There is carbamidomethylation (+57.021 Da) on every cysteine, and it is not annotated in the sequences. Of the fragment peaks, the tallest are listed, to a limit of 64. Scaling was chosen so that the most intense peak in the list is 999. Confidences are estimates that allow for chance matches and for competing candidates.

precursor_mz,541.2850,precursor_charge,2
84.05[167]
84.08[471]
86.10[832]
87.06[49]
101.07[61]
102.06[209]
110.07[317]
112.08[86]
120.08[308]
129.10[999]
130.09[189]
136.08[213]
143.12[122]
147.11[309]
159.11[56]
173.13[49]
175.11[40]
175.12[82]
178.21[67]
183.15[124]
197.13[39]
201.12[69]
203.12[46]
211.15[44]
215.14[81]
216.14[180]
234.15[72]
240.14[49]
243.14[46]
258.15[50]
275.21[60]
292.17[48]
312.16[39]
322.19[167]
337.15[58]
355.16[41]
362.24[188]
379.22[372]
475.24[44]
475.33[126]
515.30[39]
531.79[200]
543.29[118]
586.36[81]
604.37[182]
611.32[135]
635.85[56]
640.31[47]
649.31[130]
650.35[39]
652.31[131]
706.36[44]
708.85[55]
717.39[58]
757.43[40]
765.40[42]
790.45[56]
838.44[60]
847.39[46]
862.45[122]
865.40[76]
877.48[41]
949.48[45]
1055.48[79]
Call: not identified

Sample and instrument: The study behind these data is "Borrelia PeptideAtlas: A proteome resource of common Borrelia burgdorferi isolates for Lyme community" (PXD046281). The sample material stems from Borreliella burgdorferi. Sample conditions: run type: fraction series; strain: B31-5A4; extract: total proteome, high pH reversed-phase fractionation; fraction: fraction 10.